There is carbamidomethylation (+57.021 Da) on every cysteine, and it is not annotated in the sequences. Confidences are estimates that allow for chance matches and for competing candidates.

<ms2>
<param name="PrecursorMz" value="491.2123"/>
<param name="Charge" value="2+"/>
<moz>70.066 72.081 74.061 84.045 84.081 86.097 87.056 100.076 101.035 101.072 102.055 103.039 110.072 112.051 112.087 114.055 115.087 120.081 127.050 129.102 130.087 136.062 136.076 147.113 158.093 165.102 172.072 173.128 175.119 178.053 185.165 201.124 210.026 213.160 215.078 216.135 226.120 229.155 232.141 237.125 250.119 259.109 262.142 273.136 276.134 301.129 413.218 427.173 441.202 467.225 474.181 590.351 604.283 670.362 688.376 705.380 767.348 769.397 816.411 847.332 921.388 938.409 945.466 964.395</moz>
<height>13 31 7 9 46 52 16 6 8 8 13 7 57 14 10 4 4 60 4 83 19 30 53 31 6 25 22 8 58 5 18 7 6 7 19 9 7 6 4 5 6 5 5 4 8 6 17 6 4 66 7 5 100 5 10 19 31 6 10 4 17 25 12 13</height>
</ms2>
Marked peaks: [(84.045, "immonium E-18"), (87.056, "immonium N"), (101.035, "b1"), (102.055, "immonium E"), (110.072, "immonium H"), (112.087, "immonium R-17"), (136.076, "immonium Y"), (158.093, "y1-17"), (175.119, "y1"), (215.078, "b2"), (441.202, "y6^2+"), (467.225, "y3"), (604.283, "y4"), (767.348, "y5")]
ID: (carb)-GNYHYER
Posterior probability: 85%
Theoretical neutral mass: 980.4100 Da
Error: +0.0 ppm
Share of listed intensity explained: 38%
Protein's organism: Saccharomyces cerevisiae

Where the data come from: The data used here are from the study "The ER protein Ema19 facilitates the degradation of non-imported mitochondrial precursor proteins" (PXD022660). Organisms in this study: Chlamydomonas reinhardtii and Saccharomyces cerevisiae. The digestion used trypsin. Instrument of acquisition: Q Exactive HF. Fragments with a clear isotope pattern were recalculated as singly charged ions.